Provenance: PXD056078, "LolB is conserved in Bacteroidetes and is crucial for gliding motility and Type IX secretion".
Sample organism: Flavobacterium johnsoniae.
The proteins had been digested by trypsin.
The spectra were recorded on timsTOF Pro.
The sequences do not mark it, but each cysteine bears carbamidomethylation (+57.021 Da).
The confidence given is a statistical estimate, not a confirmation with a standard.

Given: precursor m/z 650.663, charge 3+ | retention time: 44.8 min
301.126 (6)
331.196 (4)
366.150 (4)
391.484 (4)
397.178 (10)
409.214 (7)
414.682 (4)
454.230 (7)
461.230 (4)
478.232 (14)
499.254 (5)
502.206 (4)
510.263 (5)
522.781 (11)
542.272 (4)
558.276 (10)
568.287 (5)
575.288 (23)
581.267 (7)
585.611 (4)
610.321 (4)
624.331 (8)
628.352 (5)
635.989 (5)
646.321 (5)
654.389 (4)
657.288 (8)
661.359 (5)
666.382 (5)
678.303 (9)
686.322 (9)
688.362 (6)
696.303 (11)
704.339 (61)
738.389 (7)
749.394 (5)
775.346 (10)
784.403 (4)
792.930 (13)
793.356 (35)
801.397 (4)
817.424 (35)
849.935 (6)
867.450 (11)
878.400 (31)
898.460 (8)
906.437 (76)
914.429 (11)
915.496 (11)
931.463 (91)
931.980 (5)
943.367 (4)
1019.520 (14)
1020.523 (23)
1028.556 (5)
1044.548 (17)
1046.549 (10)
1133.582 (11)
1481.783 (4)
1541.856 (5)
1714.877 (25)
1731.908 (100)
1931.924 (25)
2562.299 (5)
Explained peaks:
- y4, 575.288
- y5, 704.339
- y6, 817.424
- y6^2, 409.214
- y7, 931.463
- y8, 1044.548
- y8^2, 522.781
- y12^2, 749.394
- y13^2, 792.930
- y14, 1731.908
- y15^2, 931.980
- b3, 366.150
- b5, 581.267
- b6, 696.303
- b7, 793.356
- b7^2, 397.178
- b8, 906.437
- b9, 1019.520
- b9^2, 510.263
- b10, 1133.582
- b12^2, 688.362
- y4-NH3, 558.276
- y5-H2O, 686.322
- y7-NH3, 914.429
- y13-NH3^2, 784.403
- y14-NH3, 1714.877
- b6-H2O, 678.303
- b7-H2O, 775.346
- int(FSKD), 478.232
Ranked matches:
  SMFSKDPIINLENWQK (secure, 99%)
Formula: C88H136N22O26S
Calculated mass: 1948.9717 Da
Cleavages seen: 12 of 15
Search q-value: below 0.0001
Measured neutral mass: 1948.967 Da
Residues the ladder does not order: N13-K16